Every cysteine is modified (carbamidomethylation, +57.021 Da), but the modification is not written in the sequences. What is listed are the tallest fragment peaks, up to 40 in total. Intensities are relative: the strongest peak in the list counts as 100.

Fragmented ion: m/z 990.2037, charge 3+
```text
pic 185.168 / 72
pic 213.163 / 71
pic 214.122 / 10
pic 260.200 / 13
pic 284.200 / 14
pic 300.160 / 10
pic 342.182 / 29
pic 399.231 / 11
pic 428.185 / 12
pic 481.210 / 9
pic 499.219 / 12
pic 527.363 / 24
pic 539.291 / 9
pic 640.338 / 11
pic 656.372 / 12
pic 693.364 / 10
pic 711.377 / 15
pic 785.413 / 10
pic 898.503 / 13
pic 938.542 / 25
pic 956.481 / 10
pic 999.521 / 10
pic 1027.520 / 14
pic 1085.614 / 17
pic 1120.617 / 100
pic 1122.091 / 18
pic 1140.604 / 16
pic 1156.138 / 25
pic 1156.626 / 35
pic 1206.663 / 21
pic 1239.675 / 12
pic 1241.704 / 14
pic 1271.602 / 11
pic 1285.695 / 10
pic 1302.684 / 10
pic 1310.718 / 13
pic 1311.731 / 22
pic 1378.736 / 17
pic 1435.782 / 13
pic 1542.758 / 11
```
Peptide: VLADGTTAPGYIFNLGHGVFPEANPAVIK
Confidence: fairly confident
Other possibilities: -
Modifications: none | Explained intensity: 62% | Backbone bonds with an ion: 12 of 28 | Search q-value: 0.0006 | From protein: Uroporphyrinogen decarboxylase (hemE, A0A1D2LR59) | Taxon: Brochothrix thermosphacta | Order taken from the database: V1-L2, G5-T6, P9-L15, G16-H17, G18-V19, P21-N24, P25-V27, I28-K29
Fragment annotation:
```text
pic 185.168 / 72 a2
pic 213.163 / 71 b2
pic 214.122 / 10 n/a
pic 260.200 / 13 y2
pic 284.200 / 14 b3
pic 300.160 / 10 int LAD
pic 342.182 / 29 n/a
pic 399.231 / 11 b4
pic 428.185 / 12 n/a
pic 481.210 / 9 n/a
pic 499.219 / 12 n/a
pic 527.363 / 24 y5
pic 539.291 / 9 b6-H2O
pic 640.338 / 11 b7-H2O
pic 656.372 / 12 n/a
pic 693.364 / 10 n/a
pic 711.377 / 15 b8-H2O
pic 785.413 / 10 n/a
pic 898.503 / 13 n/a
pic 938.542 / 25 y9
pic 956.481 / 10 n/a
pic 999.521 / 10 n/a
pic 1027.520 / 14 n/a
pic 1085.614 / 17 y10
pic 1120.617 / 100 y21++
pic 1122.091 / 18 n/a
pic 1140.604 / 16 n/a
pic 1156.138 / 25 y22++
pic 1156.626 / 35 n/a
pic 1206.663 / 21 y23++
pic 1239.675 / 12 n/a
pic 1241.704 / 14 y12
pic 1271.602 / 11 n/a
pic 1285.695 / 10 y25++
pic 1302.684 / 10 n/a
pic 1310.718 / 13 n/a
pic 1311.731 / 22 n/a
pic 1378.736 / 17 y27++
pic 1435.782 / 13 y14
pic 1542.758 / 11 n/a
```

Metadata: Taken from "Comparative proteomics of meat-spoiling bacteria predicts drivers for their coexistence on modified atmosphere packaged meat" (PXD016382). Recorded for this sample: material: bacterial cells; medium: meat simulation medium; time: exponential growth phase. Cleavage enzyme: trypsin. Instrument: Q Exactive HF-X (fragmentation by HCD).